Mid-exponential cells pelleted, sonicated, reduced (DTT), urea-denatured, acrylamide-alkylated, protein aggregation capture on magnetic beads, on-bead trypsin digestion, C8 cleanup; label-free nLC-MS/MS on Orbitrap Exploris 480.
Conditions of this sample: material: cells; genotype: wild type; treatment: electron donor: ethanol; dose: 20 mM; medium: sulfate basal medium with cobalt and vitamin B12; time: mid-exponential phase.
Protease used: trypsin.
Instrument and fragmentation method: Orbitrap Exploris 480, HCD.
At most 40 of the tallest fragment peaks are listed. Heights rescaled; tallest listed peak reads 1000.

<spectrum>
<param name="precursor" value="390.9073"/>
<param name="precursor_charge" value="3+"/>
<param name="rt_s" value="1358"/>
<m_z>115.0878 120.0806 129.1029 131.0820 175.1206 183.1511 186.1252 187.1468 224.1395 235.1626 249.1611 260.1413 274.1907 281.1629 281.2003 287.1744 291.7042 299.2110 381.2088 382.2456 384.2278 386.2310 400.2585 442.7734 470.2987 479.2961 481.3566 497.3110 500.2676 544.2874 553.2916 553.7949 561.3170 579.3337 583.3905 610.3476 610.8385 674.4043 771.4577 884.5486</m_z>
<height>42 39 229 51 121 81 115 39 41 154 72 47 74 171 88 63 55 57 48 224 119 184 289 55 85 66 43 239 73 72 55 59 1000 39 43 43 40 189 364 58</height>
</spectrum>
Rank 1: TGKLPIGT[Dehydrated]FVR
Est. probability: 0.85
Other contenders: n/a
PTMs: dehydration on T8; Elemental formula: C55H91N15O13; Theoretical neutral mass: 1169.6921 Da; Error: +6.8 ppm; Bond coverage: 6 of 10; Observed mass: 1169.700 Da
Peak assignments: 175.1206 y1+, 274.1907 y2+, 561.3170 y5+, 281.1629 y5++, 674.4043 y6+, 771.4577 y7+, 386.2310 y7++, 884.5486 y8+, 442.7734 y8++, 287.1744 b3+, 400.2585 b4+, 497.3110 b5+, 249.1611 b5++, 544.2874 y5-NH3+, 382.2456 b4-H2O+, 479.2961 b5-H2O+, 131.0820 a2+, 186.1252 int(GK), 299.2110 int(GKL), 120.0806 imm(F)